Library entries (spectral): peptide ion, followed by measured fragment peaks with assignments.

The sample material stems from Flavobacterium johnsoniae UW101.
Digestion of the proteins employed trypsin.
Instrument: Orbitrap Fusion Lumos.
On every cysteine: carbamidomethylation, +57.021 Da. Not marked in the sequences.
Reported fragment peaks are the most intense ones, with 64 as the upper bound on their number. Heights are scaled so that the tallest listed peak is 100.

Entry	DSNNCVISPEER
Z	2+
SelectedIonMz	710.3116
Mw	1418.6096
Peak m/z	norm. int.	Ion
123.241	2.6
127.671	2.7
129.102	14.5
129.414	3.3
130.086	5.7
134.830	4.0
136.076	16.2
147.113	12.8
173.128	8.9
175.071	6.1	a2
175.119	7.8	y1
178.211	7.8
200.914	4.6
229.094	5.6	internal NN
229.118	4.4
235.083	18.6
243.146	4.2
252.109	52.4
260.197	11.2
284.257	4.2
299.099	5.7	b3-H2O
304.161	16.4	y2
334.162	4.5
334.187	4.1
364.125	6.1
381.152	17.5
414.125	7.0	b4-NH3
431.152	15.0	b4
443.044	4.1
463.195	5.9
513.230	4.5	y4-NH3
530.258	46.0	y4
530.948	4.2
574.156	6.4	b5-NH3
582.214	9.1
591.183	7.6	b5
592.234	4.3
610.362	4.7
617.290	93.4	y5
652.341	8.7
673.223	5.0	b6-NH3
683.330	6.0
692.340	10.8
700.852	6.1
712.363	6.1	y6-H2O
730.374	100.0	y6
809.460	6.9
829.442	54.2	y7
896.395	11.8
932.914	5.5
938.501	10.0
989.472	27.1	y8
1036.572	9.7
1037.573	18.8
1041.446	8.6
1042.433	6.5
1059.458	10.2
1103.514	13.8	y9
1142.795	5.0
1166.612	21.4
Posterior probability: 99%

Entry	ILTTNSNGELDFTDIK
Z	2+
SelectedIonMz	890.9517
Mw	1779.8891
Peak m/z	norm. int.	Ion
147.113	27.2	y1
175.107	11.1	internal TT-CO
183.112	4.3
185.092	24.7	internal TT-H2O
187.144	6.1	internal LT-CO
199.180	100.0	a2
202.082	8.4	internal NS
203.102	13.1	internal TT
215.139	11.1	internal LT
216.098	11.6	internal TN
227.175	79.8	b2
242.186	5.6	y2-H2O
260.197	50.8	y2
279.170	5.9
298.176	8.2
299.135	6.4
301.114	5.7	internal NGE
303.130	7.3	internal TNS
310.213	13.8	b3-H2O
328.223	18.9	b3
346.139	7.0	internal DFT-H2O
364.151	12.7	internal DFT
375.224	21.4	y3
393.251	5.3
411.260	8.1	b4-H2O
412.220	7.1
476.272	37.1	y4
479.178	11.2	internal DFTD
485.164	5.7
558.214	5.0
585.231	4.4
592.262	12.0
598.247	6.2
616.258	7.5
623.341	57.0	y5
669.253	5.2
705.346	5.5
713.273	5.5
718.839	4.5
738.367	55.0	y6
745.314	4.8
746.306	5.3
778.324	8.2
781.344	5.5
851.451	54.9	y7
979.409	6.2
980.494	20.0	y8
1037.516	59.5	y9
1134.536	13.2	y10-NH3
1151.558	45.1	y10
1220.577	4.3	y11-H2O
1221.568	4.8	y11-NH3
1238.590	52.3	y11
1317.606	5.0
1318.584	5.4
1319.564	4.3
1334.616	4.3	y12-H2O
1335.610	16.4	y12-NH3
1352.632	37.8	y12
1436.664	10.3	y13-NH3
1453.679	27.2	y13
1537.696	9.6	y14-NH3
1554.724	17.6	y14
1555.723	18.7	y14 isotope
Posterior probability: 99%